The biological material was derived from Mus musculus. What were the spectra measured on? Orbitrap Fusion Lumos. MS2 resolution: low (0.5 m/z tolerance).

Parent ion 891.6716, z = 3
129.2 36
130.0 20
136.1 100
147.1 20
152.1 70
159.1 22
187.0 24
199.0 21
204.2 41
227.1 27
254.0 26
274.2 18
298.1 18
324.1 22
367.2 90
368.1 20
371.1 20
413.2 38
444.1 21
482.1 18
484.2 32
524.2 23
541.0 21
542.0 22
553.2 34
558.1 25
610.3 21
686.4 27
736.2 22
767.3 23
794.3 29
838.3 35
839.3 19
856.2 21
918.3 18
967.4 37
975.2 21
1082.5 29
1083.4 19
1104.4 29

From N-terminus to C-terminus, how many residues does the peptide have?
A total of 23 residues.

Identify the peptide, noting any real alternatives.
EDKADS(+79.97)DLEDS(+79.97)PEDEADVSVYGK, probability 99%

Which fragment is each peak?
129.2 y1-H2O; 136.1 Y immonium; 147.1 y1; 187.0 y2-NH3 or b3²⁺; 204.2 y2; 367.2 y3; 368.1 y3+i; 444.1 b4; 484.2 y9²⁺; 553.2 y5; 767.3 y7; 838.3 y8; 839.3 y8+i; 856.2 b8-H3PO4; 918.3 b15²⁺; 967.4 y9; 1082.5 y10; 1104.4 b19²⁺